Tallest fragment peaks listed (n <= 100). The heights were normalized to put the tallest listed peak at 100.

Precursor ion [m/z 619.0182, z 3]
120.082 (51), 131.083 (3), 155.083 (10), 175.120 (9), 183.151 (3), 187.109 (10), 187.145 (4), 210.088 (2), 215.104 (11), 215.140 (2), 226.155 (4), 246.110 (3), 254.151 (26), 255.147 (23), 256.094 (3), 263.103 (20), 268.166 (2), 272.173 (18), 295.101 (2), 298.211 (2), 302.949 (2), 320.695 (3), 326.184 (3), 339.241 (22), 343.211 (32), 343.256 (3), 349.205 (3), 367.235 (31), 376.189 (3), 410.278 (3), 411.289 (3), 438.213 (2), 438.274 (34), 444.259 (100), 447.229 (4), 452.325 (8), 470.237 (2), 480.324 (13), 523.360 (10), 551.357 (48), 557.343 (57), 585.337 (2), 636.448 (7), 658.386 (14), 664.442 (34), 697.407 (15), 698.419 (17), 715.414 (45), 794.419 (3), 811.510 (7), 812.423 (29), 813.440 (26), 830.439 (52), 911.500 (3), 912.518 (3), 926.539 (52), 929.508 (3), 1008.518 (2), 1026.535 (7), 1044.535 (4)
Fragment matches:
175.120,y1
272.173,y2
343.211,y3
444.259,y4
557.343,y5
658.386,y6
715.414,y7
830.439,y8
929.508,y9
1044.535,y10
268.166,b3
367.235,b4
480.324,b5
551.357,b6
664.442,b7
811.510,b8
926.539,b9
255.147,y2-NH3
326.184,y3-NH3
320.695,y6-H2O++
697.407,y7-H2O
349.205,y7-H2O++
812.423,y8-H2O
911.500,y9-H2O
1026.535,y10-H2O
183.151,a2
339.241,a4
452.325,a5
523.360,a6
636.448,a7
155.083,internal PG
187.109,internal DV-CO
187.145,internal TL-CO
215.104,internal DV
215.140,internal TL
254.151,internal PGV
263.103,internal FD
298.211,internal IAL
376.189,internal LFD
438.274,internal PGVIA
447.229,internal ALFD
120.082,imm F
Best candidate: IPGVIALFDVDGTLTAPR - almost certain
Mods: none
Formula: C85H139N21O25
Error: +4.1 ppm
Cleavages seen: 15 of 17
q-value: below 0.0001

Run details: The material is from Arabidopsis thaliana. The sample: strain: Col-0; genotype: wild type; material: seedlings (cotyledons); treatment: lincomycin; time: 6 days after sowing; extract: soluble protein fraction. For digestion, trypsin was used. These spectra were measured on Q Exactive.